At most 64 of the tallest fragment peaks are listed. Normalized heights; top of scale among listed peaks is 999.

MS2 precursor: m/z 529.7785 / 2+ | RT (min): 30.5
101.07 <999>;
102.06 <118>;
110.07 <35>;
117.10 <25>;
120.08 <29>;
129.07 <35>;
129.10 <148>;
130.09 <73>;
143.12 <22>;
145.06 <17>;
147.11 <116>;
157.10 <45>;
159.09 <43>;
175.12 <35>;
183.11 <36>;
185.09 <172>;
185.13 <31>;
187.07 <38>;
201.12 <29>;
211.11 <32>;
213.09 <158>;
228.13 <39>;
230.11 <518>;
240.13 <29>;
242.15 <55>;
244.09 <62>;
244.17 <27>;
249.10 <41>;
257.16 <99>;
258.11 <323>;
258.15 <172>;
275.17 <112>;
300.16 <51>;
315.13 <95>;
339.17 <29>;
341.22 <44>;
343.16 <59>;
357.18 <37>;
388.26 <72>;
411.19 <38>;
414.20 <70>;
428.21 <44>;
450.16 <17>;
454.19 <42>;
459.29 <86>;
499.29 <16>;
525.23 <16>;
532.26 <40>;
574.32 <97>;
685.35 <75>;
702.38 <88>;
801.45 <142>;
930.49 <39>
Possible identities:
* [+57.0215]-AEVQDALQK (more likely than not, 80%)
Ion assignments: 101.07 = a1, 102.06 = imm E, 129.07 = b1, 129.10 = y1-H2O, 130.09 = y1-NH3, 147.11 = y1, 185.13 = int AL, 187.07 = int DA, 228.13 = int VQ, 230.11 = a2, 242.15 = int LQ, 244.09 = int QD, 257.16 = y2-H2O, 258.11 = b2, 258.15 = y2-NH3, 275.17 = y2, 300.16 = int DAL, 315.13 = int QDA, 339.17 = b3-H2O, 343.16 = int VQD, 357.18 = b3, 388.26 = y3, 414.20 = int VQDA, 428.21 = int QDAL, 459.29 = y4, 574.32 = y5, 685.35 = y6-NH3, 702.38 = y6, 801.45 = y7, 930.49 = y8

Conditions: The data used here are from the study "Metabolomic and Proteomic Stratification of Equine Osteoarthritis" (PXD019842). Organism: Equus caballus. Experimental condition: material: synovial fluid; extract: ProteoMiner depleted. Digestion was done with trypsin. Spectrometer: Q Exactive.